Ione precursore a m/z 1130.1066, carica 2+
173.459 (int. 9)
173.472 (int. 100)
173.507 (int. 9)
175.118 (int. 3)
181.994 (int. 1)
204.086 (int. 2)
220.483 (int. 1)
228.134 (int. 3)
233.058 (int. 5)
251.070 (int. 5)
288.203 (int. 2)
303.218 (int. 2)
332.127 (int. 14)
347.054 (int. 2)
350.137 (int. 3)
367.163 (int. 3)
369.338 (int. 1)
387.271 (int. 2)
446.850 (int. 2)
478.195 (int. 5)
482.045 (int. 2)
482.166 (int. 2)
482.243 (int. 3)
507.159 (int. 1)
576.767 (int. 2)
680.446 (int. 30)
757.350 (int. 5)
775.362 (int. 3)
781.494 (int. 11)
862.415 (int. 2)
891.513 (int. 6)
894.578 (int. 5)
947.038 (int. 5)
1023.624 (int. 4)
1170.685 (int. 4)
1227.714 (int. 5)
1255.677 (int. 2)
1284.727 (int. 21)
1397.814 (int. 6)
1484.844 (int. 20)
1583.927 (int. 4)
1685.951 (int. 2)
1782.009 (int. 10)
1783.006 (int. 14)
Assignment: M[Dioxidation]SVQPTVSLGGFEITPPVVLR (very likely)
Calculated monoisotopic mass: 2258.1981 Da | Error: +0.3 ppm | Intensity explained: 57% | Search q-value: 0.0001 | Observed mass: 2258.199 Da | Residues the ladder does not order: M1-S2, P5-T6, P16-V18
Peaks accounted for:
mz,ion
175.118,y1
288.203,y2
387.271,y3
680.446,y6
781.494,y7
894.578,y8
1023.624,y9
1170.685,y10
1227.714,y11
1284.727,y12
1397.814,y13
1484.844,y14
1583.927,y15
1782.009,y17
891.513,y17++
251.070,b2
350.137,b3
478.195,b4
775.362,b7
947.038,y18-NH3++
233.058,b2-H2O
332.127,b3-H2O
757.350,b7-H2O
228.134,internal VQ
1783.006,y17 M+1

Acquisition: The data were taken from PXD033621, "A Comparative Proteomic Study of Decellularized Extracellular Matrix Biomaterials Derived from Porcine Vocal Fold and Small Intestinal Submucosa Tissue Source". The sample is from Sus scrofa. Sample details: material: small intestinal submucosa; treatment: decellularized (commercial). Digestion enzyme: trypsin. The peptides were measured on Orbitrap Fusion.